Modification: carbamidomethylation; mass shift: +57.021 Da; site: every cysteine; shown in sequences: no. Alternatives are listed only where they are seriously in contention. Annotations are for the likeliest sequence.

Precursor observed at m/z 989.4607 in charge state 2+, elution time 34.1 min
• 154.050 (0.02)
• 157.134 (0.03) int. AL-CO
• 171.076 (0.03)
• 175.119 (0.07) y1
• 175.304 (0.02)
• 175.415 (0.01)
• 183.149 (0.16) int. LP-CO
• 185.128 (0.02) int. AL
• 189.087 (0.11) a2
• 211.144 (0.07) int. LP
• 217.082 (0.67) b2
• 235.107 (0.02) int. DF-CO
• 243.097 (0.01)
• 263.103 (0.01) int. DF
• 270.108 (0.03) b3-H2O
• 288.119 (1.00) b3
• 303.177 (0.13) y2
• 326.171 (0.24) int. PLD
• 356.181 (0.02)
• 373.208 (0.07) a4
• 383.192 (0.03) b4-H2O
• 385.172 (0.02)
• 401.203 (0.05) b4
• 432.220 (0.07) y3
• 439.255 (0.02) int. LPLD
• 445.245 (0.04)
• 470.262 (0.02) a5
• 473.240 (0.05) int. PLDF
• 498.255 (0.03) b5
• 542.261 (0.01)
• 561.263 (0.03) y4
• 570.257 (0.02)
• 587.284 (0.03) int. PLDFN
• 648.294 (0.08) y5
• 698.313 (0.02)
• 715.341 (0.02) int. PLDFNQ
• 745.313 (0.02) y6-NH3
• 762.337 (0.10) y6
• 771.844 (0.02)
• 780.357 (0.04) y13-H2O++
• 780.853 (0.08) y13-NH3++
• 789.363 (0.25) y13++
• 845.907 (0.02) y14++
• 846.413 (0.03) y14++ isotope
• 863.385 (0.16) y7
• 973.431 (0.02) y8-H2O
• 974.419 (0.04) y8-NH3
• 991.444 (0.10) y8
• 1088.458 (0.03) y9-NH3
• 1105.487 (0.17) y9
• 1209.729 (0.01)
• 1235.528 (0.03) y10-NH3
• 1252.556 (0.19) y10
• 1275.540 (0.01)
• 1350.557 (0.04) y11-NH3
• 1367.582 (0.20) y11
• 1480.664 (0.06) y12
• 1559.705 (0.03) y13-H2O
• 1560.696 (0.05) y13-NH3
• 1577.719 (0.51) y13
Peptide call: SEALPLDFNQTNSEEQR
Conf.: high, 99%
Modifications: none | Calculated monoisotopic mass: 1976.9076 Da | Mass error: -0.4 ppm | Matched intensity: 95% | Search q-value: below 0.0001 | From protein: Aspartate--tRNA ligase (aspS, B6EGJ1) | Position in protein: 105-121 | Order taken from the database: S1-E2

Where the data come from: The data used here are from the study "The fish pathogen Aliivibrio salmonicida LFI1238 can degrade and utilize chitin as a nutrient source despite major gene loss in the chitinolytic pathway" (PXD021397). Origin (species): Aliivibrio salmonicida LFI1238. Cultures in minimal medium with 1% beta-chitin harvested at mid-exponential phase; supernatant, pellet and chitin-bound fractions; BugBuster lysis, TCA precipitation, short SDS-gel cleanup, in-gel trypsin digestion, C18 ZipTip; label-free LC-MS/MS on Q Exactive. The protease here was trypsin. Fragmentation: HCD; instrument: Q Exactive.